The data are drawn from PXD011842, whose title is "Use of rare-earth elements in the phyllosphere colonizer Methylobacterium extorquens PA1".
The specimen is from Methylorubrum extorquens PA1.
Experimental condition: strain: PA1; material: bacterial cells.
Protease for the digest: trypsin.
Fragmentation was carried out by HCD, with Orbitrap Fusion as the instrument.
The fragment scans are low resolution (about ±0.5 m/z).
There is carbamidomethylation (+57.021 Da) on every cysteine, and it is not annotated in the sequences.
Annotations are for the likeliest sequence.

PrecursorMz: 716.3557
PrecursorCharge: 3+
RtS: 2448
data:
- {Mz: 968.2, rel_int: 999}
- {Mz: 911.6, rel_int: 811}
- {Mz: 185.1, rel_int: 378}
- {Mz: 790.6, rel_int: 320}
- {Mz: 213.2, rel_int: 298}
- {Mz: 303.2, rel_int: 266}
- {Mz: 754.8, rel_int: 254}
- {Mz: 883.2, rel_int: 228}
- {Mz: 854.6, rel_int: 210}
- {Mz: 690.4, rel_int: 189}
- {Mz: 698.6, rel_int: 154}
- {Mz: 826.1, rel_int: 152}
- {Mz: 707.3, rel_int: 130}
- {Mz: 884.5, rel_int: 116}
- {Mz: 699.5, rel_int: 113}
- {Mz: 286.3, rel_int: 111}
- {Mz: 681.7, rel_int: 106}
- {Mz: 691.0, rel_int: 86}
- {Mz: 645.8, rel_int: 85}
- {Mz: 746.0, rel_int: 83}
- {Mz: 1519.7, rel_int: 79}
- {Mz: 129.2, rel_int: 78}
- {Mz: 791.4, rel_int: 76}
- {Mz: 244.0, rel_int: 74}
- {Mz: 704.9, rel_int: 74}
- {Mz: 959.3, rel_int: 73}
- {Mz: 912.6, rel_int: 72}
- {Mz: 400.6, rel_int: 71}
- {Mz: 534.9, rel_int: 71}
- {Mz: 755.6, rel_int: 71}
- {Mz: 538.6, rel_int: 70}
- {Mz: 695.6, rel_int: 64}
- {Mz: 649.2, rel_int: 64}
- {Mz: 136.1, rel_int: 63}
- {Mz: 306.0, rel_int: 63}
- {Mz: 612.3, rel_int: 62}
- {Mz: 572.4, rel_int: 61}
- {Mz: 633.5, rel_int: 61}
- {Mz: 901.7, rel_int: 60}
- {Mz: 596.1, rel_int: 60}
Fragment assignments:
ion	m/z
y2 +QR	303.2
y12^2	690.4
y13^2 +E	754.8
y15^2 +AA	826.1
y16^2 +G	854.6
y17^2 +G	883.2
y18^2 +G	911.6
y19^2 +L	968.2
y19^3	645.8
b2 +LV	213.2
b13^2	572.4
y2-17	286.3
y13-18^2	746.0
a2	185.1
y12-18^2 or y12-17^2	681.7
y14^2 or y6	790.6
Peptide: LVLGGGAAEGTGCTLSERDQR
Reliability: 0.90
Other possibilities: -
Mods: only the fixed ones
Formula: C86H147N29O33S
Calculated mass: 2146.0437 Da
Error: +0.7 ppm
Intensity explained: 71%
Cleavages seen: 9 of 20
Observed mass: 2146.045 Da
Stretches of unproven order: L1-V2, G10-C13, T14-D19, Q20-R21